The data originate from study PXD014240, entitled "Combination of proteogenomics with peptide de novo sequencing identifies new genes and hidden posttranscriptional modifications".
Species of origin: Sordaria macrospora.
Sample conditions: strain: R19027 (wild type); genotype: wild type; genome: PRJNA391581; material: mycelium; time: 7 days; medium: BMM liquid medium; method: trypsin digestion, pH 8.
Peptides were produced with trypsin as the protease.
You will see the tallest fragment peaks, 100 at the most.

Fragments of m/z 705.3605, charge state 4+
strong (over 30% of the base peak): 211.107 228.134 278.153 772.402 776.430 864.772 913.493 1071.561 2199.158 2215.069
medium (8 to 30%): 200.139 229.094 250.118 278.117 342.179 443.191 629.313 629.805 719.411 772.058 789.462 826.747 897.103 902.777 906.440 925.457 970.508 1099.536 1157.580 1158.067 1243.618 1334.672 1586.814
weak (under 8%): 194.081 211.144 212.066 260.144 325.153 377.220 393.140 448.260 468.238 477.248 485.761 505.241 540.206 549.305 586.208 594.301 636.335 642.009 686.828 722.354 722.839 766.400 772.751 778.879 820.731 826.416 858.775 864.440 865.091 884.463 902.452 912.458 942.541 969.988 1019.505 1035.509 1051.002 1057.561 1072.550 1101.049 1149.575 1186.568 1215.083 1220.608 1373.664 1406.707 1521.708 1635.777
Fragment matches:
278.15 y2
377.22 y3
448.26 y4
549.31 y5
719.41 y7
776.43 y8
913.49 y9
970.51 y10
485.76 y10++
1071.56 y11
1186.57 y12
629.31 y13++
686.83 y14++
722.35 y15++
778.88 y16++
2199.16 y21
1157.58 y22++
772.06 y22+++
826.42 y23+++
864.44 y24+++
902.45 y25+++
228.13 b2
342.18 b3
505.24 b4
1149.58 b9
260.14 y2-H2O
477.25 y10-NH3++
211.11 b2-NH3
325.15 b3-NH3
1035.51 b8-NH3
772.40 b13-H2O++
200.14 a2
211.14 internal-PI
229.09 internal-NN
393.14 internal-NYD
First choice: LNNYDYLRPIIADADTGHGGLTAVMK [almost certain, 99%]
PTMs: none
Molecular formula: C124H196N34O39S
Explained intensity: 61%
Bonds covered: 20 of 25
Organism: Sordaria macrospora
Precursor neutral mass: 2817.413 Da
Order taken from the database: Y6-P9, G20-L21, M25-K26